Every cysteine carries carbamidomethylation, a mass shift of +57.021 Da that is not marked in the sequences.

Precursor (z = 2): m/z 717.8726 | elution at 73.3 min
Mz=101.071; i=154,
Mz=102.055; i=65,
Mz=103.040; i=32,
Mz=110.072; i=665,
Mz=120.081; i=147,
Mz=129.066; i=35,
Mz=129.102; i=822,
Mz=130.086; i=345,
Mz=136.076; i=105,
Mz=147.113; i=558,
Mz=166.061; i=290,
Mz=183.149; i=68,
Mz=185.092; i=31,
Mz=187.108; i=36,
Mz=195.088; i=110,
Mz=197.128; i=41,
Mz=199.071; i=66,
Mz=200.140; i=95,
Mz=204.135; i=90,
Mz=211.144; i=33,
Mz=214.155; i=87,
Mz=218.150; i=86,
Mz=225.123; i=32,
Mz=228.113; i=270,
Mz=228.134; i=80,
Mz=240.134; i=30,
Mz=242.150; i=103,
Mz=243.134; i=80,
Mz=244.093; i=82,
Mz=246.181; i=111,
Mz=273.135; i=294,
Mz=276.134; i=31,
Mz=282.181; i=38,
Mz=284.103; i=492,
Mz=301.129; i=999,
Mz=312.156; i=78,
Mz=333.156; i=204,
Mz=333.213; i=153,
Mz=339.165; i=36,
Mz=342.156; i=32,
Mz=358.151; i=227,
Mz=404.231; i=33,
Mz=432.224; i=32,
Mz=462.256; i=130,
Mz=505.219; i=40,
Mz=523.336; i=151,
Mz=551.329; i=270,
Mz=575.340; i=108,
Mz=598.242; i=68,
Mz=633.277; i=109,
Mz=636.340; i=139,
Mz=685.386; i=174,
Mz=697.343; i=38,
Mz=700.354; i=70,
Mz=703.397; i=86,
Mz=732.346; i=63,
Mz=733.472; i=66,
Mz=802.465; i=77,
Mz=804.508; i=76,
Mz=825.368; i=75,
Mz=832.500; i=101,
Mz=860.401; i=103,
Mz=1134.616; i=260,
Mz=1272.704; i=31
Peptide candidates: {"YHGFQVQLESVK": "99%"}
Formula: C66H99N17O19; Bonds covered: 11 of 11; Observed mass: 1433.731 Da; Order taken from the database: none
Assigned peaks:
m/z 301.129: b(2)
m/z 129.102: y(1)-H2O
m/z 110.072: immonium H
m/z 147.113: y(1)
m/z 130.086: y(1)-NH3
m/z 273.135: a(2)
m/z 1134.616: y(10)
m/z 358.151: b(3)
m/z 333.156: int GFQ
m/z 685.386: y(6)-H2O
m/z 101.071: immonium Q
m/z 333.213: y(3)
m/z 120.081: immonium F
m/z 636.340: y(11) 2+
m/z 462.256: y(4)
m/z 246.181: y(2)
m/z 195.088: int HG
m/z 633.277: b(5)
m/z 575.340: y(5)
m/z 136.076: immonium Y
m/z 242.150: int QL
m/z 860.401: b(7)
m/z 200.140: int QV-CO
m/z 214.155: int QL-CO
m/z 703.397: y(6)
m/z 228.134: int QV
m/z 243.134: int LE
m/z 802.465: y(7)
m/z 102.055: immonium E
m/z 732.346: b(6)
m/z 505.219: b(4)
m/z 187.108: int SV
m/z 432.224: int GFQV
m/z 342.156: int HGF
m/z 225.123: int LE-H2O
m/z 276.134: int FQ

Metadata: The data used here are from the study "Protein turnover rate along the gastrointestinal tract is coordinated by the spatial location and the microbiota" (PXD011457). The sample was sourced from Mus musculus. Conditions of this sample: fraction: SAX fraction pH 11. Enzymatic digestion was performed using trypsin. The data were collected using HCD fragmentation.